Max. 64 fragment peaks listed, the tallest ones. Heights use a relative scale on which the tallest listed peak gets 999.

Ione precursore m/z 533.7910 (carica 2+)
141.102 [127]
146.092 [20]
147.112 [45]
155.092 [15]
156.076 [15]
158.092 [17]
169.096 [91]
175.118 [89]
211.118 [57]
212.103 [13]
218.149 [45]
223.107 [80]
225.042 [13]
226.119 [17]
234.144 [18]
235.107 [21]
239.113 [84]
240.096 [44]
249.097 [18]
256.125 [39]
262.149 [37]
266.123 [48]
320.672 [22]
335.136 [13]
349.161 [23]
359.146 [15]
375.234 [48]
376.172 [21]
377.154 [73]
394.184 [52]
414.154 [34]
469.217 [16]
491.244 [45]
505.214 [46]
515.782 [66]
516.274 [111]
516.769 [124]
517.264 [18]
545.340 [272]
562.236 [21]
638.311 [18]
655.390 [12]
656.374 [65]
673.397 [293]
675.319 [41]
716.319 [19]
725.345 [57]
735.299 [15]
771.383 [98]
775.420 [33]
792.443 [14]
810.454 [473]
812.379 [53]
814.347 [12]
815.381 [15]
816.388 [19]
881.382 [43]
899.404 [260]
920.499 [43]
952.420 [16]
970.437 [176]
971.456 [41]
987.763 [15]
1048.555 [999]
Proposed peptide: QQHQGILSR (very high, 99%)
Modifications: none
Molecular formula: C44H75N17O14
Theoretical neutral mass: 1065.5679 Da
Precursor error: -0.5 ppm
Share of listed intensity explained: 36%
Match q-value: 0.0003
Protein: Nuclear pore complex protein Nup153 (NUP153, P49790)
Position in protein: 34-42
Precursor neutral mass: 1065.567 Da
Order taken from the database: G5-I6
Interpreted peaks: 175.118: y1, 262.149: y2, 375.234: y3, 545.340: y5, 673.397: y6, 810.454: y7, 394.184: b3, 158.092: y1-NH3, 655.390: y6-H2O, 656.374: y6-NH3, 792.443: y7-H2O, 920.499: y8-H2O, 239.113: b2-H2O, 240.096: b2-NH3, 376.172: b3-H2O, 377.154: b3-NH3, 505.214: b4-NH3, 562.236: b5-NH3, 675.319: b6-NH3

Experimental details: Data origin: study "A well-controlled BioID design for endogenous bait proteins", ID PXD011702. Organism(s): Homo sapiens. Experimental condition: strain: HCT116; material: cells; treatment: doxorubicin and biotin; dose: doxorubicin 1 µM; biotin 50 µM; time: 24 h; medium: McCoy's 5A with dialyzed FBS; extract: streptavidin enrichment of biotinylated proteins. Protein digestion was performed with trypsin. The instrument used was Q Exactive. Charge deconvolution was applied to those fragments whose charge was readable.